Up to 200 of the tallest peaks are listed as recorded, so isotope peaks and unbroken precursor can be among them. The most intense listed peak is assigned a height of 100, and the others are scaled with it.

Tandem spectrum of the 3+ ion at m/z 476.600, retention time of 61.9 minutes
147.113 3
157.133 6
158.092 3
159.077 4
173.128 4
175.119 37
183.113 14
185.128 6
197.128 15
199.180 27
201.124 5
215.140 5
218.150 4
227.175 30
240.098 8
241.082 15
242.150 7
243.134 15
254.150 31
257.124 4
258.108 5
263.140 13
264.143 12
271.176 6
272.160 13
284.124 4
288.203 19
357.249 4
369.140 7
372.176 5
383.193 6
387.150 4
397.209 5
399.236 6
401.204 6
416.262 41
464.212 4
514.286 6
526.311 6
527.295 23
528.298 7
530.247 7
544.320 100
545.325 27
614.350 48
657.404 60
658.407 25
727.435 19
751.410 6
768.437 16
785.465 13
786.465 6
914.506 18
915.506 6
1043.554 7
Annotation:
int AL-CO: 157.13
y(1)-NH3: 158.09
int SA: 159.08
a(2): 173.13
y(1): 175.12
b(2)-H2O: 183.11
int AL: 185.13
b(2): 201.12
int LE-CO: 215.14
int EQ-H2O: 240.10
int QL: 242.15
int LE: 243.13
b(3)-H2O: 254.15
int QQ: 257.12
int EQ: 258.11
y(2)-NH3: 271.18
b(3): 272.16
y(2): 288.20
int EEQ-H2O: 369.14
int LEE: 372.18
int EEQ: 387.15
y(3)-NH3: 399.24
int SALE: 401.20
y(3): 416.26
b(5): 514.29
y(4)-H2O: 526.31
y(4)-NH3: 527.30
y(4)-NH3 13C: 528.30
y(4): 544.32
y(4) 13C: 545.33
y(5): 657.40
y(5) 13C: 658.41
y(6)-NH3: 768.44
y(6): 785.47
y(6) 13C: 786.47
y(7): 914.51
y(7) 13C: 915.51
y(8): 1043.55
Match: ISALEEQLQQIR [99%]
Chemical formula: C61H106N18O21; Calculated monoisotopic mass: 1426.7780 Da; Bonds covered: 10 of 11; Precursor neutral mass: 1426.778 Da; Residues the ladder does not order: I1-S2

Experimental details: The specimen is from Mus musculus. The sample: material: soleus muscle fiber sarcoplasm, laser-microdissected; extract: tryptic digest. The sample was digested using trypsin. Note that the instrument was Q Exactive.